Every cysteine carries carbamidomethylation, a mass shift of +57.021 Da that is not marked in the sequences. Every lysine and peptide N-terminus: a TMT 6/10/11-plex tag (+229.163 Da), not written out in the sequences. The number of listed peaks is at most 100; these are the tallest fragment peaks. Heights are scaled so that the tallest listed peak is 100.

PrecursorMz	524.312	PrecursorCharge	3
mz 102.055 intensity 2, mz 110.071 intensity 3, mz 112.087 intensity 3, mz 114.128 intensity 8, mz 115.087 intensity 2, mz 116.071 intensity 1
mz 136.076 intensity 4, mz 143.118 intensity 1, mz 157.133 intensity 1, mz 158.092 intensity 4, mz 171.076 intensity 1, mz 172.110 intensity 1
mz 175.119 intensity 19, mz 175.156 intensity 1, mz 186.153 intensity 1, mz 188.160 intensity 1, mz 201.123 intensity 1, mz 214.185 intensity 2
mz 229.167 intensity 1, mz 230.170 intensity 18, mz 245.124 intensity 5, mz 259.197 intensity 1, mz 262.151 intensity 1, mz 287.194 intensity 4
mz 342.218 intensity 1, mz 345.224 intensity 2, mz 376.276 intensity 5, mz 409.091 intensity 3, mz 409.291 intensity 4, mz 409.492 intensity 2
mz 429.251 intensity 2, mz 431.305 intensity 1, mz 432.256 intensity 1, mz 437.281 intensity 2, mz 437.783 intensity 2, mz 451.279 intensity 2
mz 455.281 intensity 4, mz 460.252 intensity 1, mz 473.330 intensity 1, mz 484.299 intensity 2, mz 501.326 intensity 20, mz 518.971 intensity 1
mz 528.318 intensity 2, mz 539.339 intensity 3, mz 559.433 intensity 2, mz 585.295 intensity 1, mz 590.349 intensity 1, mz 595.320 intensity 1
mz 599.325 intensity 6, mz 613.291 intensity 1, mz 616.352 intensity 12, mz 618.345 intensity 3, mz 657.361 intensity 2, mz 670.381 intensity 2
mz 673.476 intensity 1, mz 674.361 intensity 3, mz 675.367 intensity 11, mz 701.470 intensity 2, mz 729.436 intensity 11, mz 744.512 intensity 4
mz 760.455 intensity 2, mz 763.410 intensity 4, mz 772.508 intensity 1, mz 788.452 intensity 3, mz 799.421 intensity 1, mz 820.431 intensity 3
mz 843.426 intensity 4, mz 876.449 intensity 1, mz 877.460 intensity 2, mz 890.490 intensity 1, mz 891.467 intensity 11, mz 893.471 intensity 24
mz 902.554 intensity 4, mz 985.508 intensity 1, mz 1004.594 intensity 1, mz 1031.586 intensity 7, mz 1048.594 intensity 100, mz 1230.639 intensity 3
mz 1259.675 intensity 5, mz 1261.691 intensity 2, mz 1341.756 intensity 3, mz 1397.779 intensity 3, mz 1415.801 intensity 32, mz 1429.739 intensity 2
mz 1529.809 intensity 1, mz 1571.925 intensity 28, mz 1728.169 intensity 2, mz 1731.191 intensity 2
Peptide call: KNAEMYK
Posterior probability: 90%
Molecular formula: C62[13C]12H122N13[15N]3O18S | Calculated monoisotopic mass: 1569.9157 Da | Protein: MICOS complex subunit MIC25 (CHCHD6, Q9BRQ6) | Residues: 165-171 | Precursor neutral mass: 1569.914 Da
Peaks accounted for: y1+ = 376.276 | y2+ = 539.339 | y3+ = 670.381 | y4+ = 799.421 | b2+ = 701.470 | b3+ = 772.508 | b4++ = 451.279 | a1+ = 559.433 | a2+ = 673.476 | a3+ = 744.512 | immonium E = 102.055 | immonium Y = 136.076 | intact tag = 230.170

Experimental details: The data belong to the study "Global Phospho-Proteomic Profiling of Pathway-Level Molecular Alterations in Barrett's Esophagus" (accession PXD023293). The biological material was derived from Homo sapiens. Recorded for this sample: material: esophageal biopsy; multiplexed: Barrett's esophagus, paired adjacent normal and non-Barrett's control biopsies. Digestion: trypsin. Measurements were performed with Q Exactive HF-X as the instrument. These are deconvoluted peaks, so an ion of higher charge, the precursor included, can appear at its 1+ m/z.